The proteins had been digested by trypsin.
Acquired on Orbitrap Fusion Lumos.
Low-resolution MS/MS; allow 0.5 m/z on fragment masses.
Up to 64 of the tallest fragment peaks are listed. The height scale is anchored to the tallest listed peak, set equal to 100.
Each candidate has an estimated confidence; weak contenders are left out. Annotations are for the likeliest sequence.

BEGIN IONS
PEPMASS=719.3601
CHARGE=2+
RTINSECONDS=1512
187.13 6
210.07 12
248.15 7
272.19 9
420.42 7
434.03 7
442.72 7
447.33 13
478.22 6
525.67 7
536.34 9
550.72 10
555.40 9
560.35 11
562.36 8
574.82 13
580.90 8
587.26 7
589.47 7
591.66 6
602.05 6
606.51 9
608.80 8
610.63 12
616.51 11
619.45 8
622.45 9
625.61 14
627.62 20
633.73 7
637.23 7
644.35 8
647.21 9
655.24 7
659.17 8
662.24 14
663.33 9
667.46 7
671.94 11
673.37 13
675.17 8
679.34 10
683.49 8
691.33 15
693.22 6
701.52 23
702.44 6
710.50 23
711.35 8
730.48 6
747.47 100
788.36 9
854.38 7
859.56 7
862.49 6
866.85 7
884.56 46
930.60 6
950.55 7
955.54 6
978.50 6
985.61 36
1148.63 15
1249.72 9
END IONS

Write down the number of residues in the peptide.
Residues: 12.

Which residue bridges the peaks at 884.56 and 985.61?
The gap equals 101.05 and corresponds to threonine (T), which has a residue mass of 101.05.

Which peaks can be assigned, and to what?
272.19: b3-H2O, 442.72: y7++, 536.34: b5-H2O, 574.82: y9++, 616.51: y10-H2O++, 625.61: y10++, 673.37: b6-H2O, 691.33: b6, 710.50: p-H2O++, 730.48: y6-NH3, 747.47: y6, 788.36: b7, 884.56: y7, 985.61: y8, 1148.63: y9, 1249.72: y10

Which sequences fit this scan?
STTYTHPYQLAR - almost certain